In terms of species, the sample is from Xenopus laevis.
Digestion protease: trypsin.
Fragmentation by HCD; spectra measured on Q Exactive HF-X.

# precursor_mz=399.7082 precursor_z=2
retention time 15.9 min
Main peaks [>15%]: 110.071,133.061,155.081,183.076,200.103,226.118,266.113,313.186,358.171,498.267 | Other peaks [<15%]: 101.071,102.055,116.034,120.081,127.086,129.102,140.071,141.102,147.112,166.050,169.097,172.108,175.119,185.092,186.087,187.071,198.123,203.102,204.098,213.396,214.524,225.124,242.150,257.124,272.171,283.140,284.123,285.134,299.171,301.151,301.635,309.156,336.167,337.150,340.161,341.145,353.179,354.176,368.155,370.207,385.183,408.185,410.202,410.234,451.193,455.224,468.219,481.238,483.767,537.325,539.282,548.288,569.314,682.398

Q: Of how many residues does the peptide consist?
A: Peptide length = 8 residues.

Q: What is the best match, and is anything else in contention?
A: AQIQGPAN (0.99)

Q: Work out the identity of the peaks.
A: 133.061 y1, 200.103 b2, 226.118 int(GPA), 183.076 b2-NH3, 358.171 y4, 155.081 int(GP), 498.267 b5, 313.186 b3, 301.151 y3, 127.086 int(GP-CO), 341.145 y4-NH3, 169.097 int(PA), 242.150 int(QI), 204.098 y2, 101.071 immonium Q, 481.238 b5-NH3, 284.123 y3-NH3, 187.071 y2-NH3, 172.108 a2, 283.140 y3-H2O, 141.102 int(PA-CO), 354.176 int(QGPA), 116.034 y1-NH3, 370.207 int(QIQ), 299.171 int(IQG), 186.087 y2-H2O, 340.161 y4-H2O

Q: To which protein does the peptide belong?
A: Cystatin fetuin-A-type domain-containing protein (XELAEV_18029649mg, A0A974CTW0), residues 204 to 211; it is shared, with other genes numbering 4.

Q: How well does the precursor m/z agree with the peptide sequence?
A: Theory gives m/z 399.7089; the error is then -1.7 ppm.

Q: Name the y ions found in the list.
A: y1, y2, y3 and y4.